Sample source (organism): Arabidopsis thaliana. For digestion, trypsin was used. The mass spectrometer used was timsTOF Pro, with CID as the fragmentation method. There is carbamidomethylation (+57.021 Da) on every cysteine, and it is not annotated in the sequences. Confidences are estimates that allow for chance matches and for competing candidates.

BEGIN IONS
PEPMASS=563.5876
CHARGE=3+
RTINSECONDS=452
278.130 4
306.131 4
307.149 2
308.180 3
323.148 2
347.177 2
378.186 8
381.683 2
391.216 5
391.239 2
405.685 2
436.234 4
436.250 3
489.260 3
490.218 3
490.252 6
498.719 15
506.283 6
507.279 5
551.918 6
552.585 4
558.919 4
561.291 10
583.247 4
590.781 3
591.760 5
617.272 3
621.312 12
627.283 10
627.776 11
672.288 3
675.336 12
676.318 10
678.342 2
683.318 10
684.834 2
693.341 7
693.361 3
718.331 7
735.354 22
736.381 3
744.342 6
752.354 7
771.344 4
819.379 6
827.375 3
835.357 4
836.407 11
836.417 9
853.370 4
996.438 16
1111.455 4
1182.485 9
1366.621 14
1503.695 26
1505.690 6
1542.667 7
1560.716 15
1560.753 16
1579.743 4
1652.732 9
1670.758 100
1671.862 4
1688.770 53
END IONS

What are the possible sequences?
* QGHLAADCTNDKACK (confidence 99%)

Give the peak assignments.
y2 = 307.149, y3 = 378.186, y4 = 506.283, y5 = 621.312, y6 = 735.354, y7 = 836.407, y8 = 996.438, y8^2 = 498.719, y9 = 1111.455, y10 = 1182.485, y10^2 = 591.760, y11^2 = 627.283, y12 = 1366.621, y13 = 1503.695, y13^2 = 752.354, y14 = 1560.716, b3 = 323.148, b4 = 436.234, b5 = 507.279, b7 = 693.341, b7^2 = 347.177, b8 = 853.370, b14 = 1542.667, y6-NH3 = 718.331, y7-NH3 = 819.379, y8-NH3^2 = 490.218, b5-H2O = 489.260, b5-NH3 = 490.252, b6-NH3 = 561.291, b7-H2O = 675.336, b7-NH3 = 676.318, b8-H2O = 835.357, b11-H2O^2 = 583.247, b13-NH3^2 = 683.318, parent = 1688.770